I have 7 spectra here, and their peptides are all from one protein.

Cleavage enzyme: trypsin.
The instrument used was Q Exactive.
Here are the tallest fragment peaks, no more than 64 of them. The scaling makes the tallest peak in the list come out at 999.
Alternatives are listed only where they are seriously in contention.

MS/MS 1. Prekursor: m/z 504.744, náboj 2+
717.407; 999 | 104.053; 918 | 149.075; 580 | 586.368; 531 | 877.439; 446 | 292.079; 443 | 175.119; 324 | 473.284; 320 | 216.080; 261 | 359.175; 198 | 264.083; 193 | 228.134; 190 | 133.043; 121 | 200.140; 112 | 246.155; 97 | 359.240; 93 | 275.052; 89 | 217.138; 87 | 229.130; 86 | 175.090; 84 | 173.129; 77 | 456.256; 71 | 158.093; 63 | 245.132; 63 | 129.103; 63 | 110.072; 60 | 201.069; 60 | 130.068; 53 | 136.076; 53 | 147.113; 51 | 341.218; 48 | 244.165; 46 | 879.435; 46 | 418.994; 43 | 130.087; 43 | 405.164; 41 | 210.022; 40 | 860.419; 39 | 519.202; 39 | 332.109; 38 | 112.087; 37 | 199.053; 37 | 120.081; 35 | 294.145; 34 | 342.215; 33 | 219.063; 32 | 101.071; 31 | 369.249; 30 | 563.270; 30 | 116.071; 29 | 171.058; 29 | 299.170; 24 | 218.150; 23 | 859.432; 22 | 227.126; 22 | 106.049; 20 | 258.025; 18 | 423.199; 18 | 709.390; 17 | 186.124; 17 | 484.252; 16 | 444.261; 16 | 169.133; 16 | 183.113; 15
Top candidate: MC(+57.02)MLNIAR 99%
Fragment matches:
104.053: Imm-M
112.087: Imm-R-NH3
133.043: Imm-C(cam)
158.093: y1-NH3
175.119: y1
200.140: internal LN-CO
217.138: internal ML-CO
228.134: internal LN
229.130: y2-NH3
245.132: internal ML
246.155: y2
264.083: a2
292.079: b2
299.170: internal NIA
341.218: internal LNI
342.215: y3-NH3
359.175: internal MLN
359.240: y3
405.164: internal C(+57.02)ML
456.256: y4-NH3
473.284: y4
519.202: internal C(+57.02)MLN
586.368: y5
717.407: y6
860.419: y7-NH3
877.439: y7

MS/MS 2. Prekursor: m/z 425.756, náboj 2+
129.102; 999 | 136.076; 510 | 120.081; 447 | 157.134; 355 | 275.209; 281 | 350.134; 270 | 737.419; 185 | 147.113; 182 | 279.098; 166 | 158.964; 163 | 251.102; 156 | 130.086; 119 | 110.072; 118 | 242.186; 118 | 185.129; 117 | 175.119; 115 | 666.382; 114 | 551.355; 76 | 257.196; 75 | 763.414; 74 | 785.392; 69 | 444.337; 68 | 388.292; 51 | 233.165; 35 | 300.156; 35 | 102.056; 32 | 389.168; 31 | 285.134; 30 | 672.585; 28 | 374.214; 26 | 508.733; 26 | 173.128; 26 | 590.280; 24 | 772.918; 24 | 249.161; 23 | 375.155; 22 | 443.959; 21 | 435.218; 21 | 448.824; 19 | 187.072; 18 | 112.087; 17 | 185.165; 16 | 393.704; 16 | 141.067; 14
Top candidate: LADYLKK 99%
Fragment matches:
129.102: y1-H2O
130.086: y1-NH3
136.076: Imm-Y
147.113: y1
157.134: a2
185.129: b2
257.196: y2-H2O
275.209: y2
300.156: b3
350.134: internal ADY
388.292: y3
551.355: y4
666.382: y5
737.419: y6

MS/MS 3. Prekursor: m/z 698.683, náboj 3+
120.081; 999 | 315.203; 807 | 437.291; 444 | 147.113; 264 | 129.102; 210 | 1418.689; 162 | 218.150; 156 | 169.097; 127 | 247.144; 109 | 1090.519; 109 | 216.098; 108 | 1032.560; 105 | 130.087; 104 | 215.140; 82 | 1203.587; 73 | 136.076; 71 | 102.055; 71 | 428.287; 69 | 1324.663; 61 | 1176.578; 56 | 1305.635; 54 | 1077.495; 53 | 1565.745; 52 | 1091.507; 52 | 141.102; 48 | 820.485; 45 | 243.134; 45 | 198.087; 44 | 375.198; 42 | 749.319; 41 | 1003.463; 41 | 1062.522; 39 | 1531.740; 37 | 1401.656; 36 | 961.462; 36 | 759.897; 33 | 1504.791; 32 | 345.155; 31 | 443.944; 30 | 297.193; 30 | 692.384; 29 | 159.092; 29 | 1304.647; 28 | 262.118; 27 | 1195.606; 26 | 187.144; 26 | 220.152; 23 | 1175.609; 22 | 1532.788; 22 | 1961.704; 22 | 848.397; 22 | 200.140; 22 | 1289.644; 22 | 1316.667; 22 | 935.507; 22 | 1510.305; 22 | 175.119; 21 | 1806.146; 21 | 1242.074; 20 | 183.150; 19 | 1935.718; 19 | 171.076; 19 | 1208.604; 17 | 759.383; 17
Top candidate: IENGEQVEYPDKWLAFR 99%
Fragment matches:
102.055: Imm-E
120.081: Imm-F
136.076: Imm-Y
159.092: Imm-W
175.119: y1
215.140: a2
243.134: b2
692.384: y5
820.485: y6
935.507: y7
1032.560: y8
1195.606: y9
1324.663: y10

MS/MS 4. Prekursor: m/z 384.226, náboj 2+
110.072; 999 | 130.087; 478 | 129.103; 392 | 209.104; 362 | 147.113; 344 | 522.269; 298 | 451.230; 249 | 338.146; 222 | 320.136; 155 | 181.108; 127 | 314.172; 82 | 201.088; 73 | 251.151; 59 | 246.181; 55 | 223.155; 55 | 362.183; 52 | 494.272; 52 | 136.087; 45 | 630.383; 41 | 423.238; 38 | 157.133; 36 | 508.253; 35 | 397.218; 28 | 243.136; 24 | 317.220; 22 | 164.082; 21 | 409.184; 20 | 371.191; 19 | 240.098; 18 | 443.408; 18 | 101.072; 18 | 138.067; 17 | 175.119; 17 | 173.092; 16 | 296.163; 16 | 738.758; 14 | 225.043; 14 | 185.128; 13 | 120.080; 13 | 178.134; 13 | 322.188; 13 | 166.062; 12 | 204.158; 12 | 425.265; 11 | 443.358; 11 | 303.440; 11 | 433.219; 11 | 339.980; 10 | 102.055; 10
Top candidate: HAELAVK 99%
Fragment matches:
102.055: Imm-E
110.072: Imm-H
129.103: y1-H2O
130.087: y1-NH3
147.113: y1
157.133: internal LA-CO
173.092: internal AE-CO
181.108: a2
185.128: internal LA
201.088: internal AE
209.104: b2
243.136: internal EL
246.181: y2
296.163: internal AEL-H2O
314.172: internal AEL
317.220: y3
320.136: b3-H2O
338.146: b3
423.238: a4
433.219: b4-H2O
451.230: b4
494.272: a5
522.269: b5
630.383: y6

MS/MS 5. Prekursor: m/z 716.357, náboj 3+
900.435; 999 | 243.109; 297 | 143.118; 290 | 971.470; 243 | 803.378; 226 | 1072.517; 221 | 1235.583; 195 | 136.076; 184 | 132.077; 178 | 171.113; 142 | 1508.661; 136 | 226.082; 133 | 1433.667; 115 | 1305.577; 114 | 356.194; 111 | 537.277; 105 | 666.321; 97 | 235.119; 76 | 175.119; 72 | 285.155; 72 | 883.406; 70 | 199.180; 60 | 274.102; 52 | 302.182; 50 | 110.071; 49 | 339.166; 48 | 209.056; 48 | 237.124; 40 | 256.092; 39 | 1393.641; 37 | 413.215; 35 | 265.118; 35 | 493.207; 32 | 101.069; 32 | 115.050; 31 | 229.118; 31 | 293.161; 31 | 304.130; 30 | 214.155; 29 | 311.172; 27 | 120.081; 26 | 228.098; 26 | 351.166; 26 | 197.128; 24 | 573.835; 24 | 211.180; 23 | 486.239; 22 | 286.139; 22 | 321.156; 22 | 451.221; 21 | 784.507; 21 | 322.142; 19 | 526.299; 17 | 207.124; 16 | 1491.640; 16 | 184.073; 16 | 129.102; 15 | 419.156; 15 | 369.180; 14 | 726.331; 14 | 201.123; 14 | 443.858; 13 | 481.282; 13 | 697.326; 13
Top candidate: AVNQLIDGTYTAPHENTFR 99%
Fragment matches:
101.069: Imm-Q
110.071: Imm-H
120.081: Imm-F
136.076: Imm-Y
143.118: a2
171.113: b2
175.119: y1
201.123: internal ID-CO
207.124: internal PH-CO
229.118: internal ID
235.119: internal PH
237.124: internal TY-CO
243.109: internal NQ
256.092: internal DGT-H2O
265.118: internal TY
274.102: internal DGT
285.155: b3
286.139: internal IDG
304.130: internal GTY-H2O
322.142: internal GTY
356.194: internal NQL
413.215: b4
486.239: y8++
526.299: b5
537.277: y4
666.321: y5
697.326: y12++
803.378: y6
883.406: y7-NH3
900.435: y7
971.470: y8
1072.517: y9
1235.583: y10
1393.641: y12
1491.640: y13-NH3
1508.661: y13

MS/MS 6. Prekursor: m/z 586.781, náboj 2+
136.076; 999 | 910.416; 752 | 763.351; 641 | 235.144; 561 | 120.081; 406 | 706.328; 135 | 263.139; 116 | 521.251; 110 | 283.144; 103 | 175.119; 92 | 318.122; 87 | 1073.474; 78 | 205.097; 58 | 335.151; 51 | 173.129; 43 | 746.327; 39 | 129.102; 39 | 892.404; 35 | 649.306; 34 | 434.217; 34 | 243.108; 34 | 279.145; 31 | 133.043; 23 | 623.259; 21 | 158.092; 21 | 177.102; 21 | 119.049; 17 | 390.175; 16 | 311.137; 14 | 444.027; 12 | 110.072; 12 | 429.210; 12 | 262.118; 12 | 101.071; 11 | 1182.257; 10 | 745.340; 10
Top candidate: VYFGGQSVC(+57.02)R 99%
Fragment matches:
101.071: Imm-Q
120.081: Imm-F
133.043: Imm-C(cam)
136.076: Imm-Y
158.092: y1-NH3
175.119: y1
177.102: internal FG-CO
205.097: internal FG
235.144: a2
243.108: internal GGQ
262.118: internal FGG
263.139: b2
283.144: internal YF-CO
311.137: internal YF
318.122: y2-NH3
335.151: y2
390.175: internal FGGQ
434.217: y3
521.251: y4
649.306: y5
706.328: y6
745.340: y7-H2O
746.327: y7-NH3
763.351: y7
892.404: y8-H2O
910.416: y8
1073.474: y9

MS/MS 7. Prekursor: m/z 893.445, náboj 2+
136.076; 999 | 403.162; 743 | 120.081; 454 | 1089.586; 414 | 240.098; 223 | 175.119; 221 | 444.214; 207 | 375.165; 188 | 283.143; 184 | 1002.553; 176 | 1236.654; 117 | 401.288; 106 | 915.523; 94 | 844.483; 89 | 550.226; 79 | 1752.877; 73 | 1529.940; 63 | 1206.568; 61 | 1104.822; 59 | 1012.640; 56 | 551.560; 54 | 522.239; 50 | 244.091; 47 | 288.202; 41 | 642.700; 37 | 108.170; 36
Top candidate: (-17.03)-QQYFFSSASLQDILR 99%
Fragment matches:
120.081: Imm-F
136.076: Imm-Y
175.119: y1
240.098: b2
244.091: internal QD
288.202: y2
375.165: a3
401.288: y3
403.162: b3
550.226: b4
844.483: y7
915.523: y8
1002.553: y9
1089.586: y10
1236.654: y11

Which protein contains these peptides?
Alpha-1,4 glucan phosphorylase (glgP, A0A0B7H314, Treponema phagedenis).

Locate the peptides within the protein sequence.
IENGEQVEYPDKWLAFR (152-168), HAELAVK (175-181), VYFGGQSVCR (182-191), QQYFFSSASLQDILR (282-296), LADYLKK (522-528), AVNQLIDGTYTAPHENTFR (719-737), MCMLNIAR (784-791).

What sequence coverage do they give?
83 of its 817 residues (10%).